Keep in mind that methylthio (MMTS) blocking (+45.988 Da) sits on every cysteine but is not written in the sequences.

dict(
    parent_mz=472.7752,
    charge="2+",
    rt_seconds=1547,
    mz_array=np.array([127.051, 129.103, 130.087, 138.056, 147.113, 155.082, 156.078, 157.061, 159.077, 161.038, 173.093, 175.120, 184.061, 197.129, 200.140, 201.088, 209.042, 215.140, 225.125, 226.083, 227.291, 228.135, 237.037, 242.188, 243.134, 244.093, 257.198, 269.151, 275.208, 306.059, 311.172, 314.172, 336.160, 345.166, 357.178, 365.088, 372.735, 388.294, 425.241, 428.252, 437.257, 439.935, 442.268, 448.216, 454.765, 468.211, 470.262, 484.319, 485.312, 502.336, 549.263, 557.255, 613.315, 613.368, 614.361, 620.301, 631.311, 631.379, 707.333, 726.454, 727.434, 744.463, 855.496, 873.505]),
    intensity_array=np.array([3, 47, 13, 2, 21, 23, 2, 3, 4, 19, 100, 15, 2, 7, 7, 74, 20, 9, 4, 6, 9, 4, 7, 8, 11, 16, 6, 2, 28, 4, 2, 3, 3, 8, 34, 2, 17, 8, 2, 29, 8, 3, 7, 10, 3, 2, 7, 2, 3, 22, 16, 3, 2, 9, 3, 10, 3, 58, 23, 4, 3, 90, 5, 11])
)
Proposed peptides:
  AEIENIKK | secure, 99%
Modifications: none
Molecular formula: C41H73N11O14
Theoretical neutral mass: 943.5338 Da
Intensity explained: 75%
Stretches of unproven order: none
Labelled peaks:
ion	m/z
y1-H2O	129.103
y1-NH3	130.087
y1	147.113
a2	173.093
int NI-CO	200.140
b2	201.088
int EI-CO	215.140
int EI-H2O	225.125
int EN-H2O	226.083
int NI	228.135
int IK	242.188
int EI	243.134
int EN	244.093
y2-H2O	257.198
y2	275.208
b3	314.172
int IEN	357.178
y6++	372.735
y3	388.294
y7-H2O++	428.252
y7++	437.257
int IENI	470.262
y4-NH3	485.312
y4	502.336
b5	557.255
y5-H2O	613.368
y5	631.379
y6-H2O	726.454
y6-NH3	727.434
y6	744.463
y7-H2O	855.496
y7	873.505

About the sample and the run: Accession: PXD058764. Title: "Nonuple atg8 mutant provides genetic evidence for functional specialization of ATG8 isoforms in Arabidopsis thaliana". The sample comes from Arabidopsis thaliana. Conditions of this sample: strain: Col-0; material: seedlings, 7-day-old; extract: streptavidin pull-down of biotinylated proteins, on-bead trypsin digest. Digested with trypsin. The instrument was Orbitrap Exploris 480, and the fragmentation method was HCD.